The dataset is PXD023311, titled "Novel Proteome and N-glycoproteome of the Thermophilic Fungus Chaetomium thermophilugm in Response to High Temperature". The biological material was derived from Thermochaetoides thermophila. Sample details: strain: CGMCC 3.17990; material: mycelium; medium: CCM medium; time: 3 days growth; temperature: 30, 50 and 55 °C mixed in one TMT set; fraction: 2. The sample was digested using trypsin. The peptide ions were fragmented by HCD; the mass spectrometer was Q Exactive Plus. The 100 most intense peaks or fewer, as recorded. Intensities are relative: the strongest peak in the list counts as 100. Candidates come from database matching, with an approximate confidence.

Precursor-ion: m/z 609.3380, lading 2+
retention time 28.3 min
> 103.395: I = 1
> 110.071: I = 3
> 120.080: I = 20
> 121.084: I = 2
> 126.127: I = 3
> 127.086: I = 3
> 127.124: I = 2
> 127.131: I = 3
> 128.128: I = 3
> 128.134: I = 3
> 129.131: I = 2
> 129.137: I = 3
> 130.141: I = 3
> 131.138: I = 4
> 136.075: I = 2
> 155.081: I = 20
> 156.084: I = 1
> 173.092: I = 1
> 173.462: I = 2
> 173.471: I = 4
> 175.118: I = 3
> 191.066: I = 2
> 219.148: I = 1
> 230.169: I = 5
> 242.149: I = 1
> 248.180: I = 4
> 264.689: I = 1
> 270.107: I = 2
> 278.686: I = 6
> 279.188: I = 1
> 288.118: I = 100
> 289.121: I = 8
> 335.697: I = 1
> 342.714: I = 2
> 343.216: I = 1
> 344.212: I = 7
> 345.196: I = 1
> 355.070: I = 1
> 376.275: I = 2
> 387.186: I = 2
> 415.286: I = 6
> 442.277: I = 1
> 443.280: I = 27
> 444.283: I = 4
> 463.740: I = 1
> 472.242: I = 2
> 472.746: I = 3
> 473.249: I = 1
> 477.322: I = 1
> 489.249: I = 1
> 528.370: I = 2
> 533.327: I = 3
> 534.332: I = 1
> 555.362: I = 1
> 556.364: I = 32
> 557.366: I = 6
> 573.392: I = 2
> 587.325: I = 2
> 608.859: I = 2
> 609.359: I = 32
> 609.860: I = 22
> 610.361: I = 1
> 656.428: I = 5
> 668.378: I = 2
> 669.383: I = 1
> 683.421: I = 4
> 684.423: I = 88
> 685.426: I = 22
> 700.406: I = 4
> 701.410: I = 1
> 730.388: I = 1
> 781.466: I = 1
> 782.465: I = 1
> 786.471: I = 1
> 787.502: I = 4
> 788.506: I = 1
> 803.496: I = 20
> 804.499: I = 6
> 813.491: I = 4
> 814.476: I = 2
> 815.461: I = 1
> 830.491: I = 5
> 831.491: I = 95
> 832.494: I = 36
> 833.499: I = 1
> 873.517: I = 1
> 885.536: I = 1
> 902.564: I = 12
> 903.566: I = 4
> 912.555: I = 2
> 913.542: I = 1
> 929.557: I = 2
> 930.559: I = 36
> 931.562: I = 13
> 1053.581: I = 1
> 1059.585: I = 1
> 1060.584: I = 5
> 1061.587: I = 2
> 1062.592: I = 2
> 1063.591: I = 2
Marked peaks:
- 288.118: y3+
- 831.491: b5+
- 684.423: b4+
- 930.559: b6+
- 832.494: b5+ M+1
- 556.364: b3+
- 443.280: b2+
- 685.426: b4+ M+1
- 120.080: imm F
- 155.081: internal PG
- 803.496: a5+
- 931.562: b6+ M+1
- 902.564: a6+
- 289.121: y3+ M+1
- 344.212: b1+
- 557.366: b3+ M+1
- 804.499: a5+ M+1
- 415.286: a2+
- 656.428: a4+
- 230.169: cleaved tag
- 903.566: a6+ M+1
- 444.283: b2+ M+1
- 131.138: reporter
- 130.141: reporter
- 127.086: internal PG-CO
- 127.131: reporter
- 128.134: reporter
- 129.137: reporter
- 128.128: reporter
- 126.127: reporter
- 912.555: b6-H2O+
- 127.124: reporter
- 191.066: y2+
- 528.370: a3+
- 270.107: y3-H2O+
- 129.131: reporter
- 387.186: y4+
- 121.084: imm F M+1
- 833.499: b5+ M+2
- 242.149: internal IQ
- 156.084: internal PG M+1
Rank 1: (tmt)-NVIQFVPGD
Confidence in the match: 0.99
Alternative assignments: none in contention
PTMs: a TMT 6/10/11-plex tag on the N-terminus
Calculated monoisotopic mass: 1216.6655 Da
Bonds covered: 7 of 8
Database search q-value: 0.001
Protein: L-glutamate gamma-semialdehyde dehydrogenase (CTHT_0060010, G0SEX2)
Organism: Chaetomium thermophilum
Residues whose order the peaks leave open: G8-D9